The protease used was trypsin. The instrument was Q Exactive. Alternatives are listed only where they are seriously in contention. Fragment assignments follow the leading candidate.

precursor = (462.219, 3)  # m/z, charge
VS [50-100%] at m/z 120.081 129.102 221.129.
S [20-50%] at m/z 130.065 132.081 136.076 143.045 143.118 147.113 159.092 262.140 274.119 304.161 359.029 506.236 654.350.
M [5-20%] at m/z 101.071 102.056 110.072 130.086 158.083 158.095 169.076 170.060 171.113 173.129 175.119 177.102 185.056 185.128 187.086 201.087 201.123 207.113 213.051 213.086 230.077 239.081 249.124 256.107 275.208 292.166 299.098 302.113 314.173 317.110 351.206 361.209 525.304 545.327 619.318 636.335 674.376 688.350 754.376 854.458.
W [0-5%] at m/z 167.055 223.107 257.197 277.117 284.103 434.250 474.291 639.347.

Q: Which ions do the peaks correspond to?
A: 102.056 = E immonium, 129.102 = y1-H2O, 130.086 = y1-NH3, 136.076 = Y immonium, 147.113 = y1, 159.092 = W immonium, 257.197 = y2-H2O, 274.119 = a2, 275.208 = y2, 284.103 = b2-H2O, 302.113 = b2, 525.304 = y4, 636.335 = y5-H2O, 654.350 = y5, 854.458 = y7

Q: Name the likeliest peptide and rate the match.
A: DWDNSLESYKK
Posterior probability: 99%
Probably mixed in: TFEALVDK (2+), giving 249.124 = b2, 262.140 = y2, 361.209 = y3, 474.291 = y4, 545.327 = y5, 674.376 = y6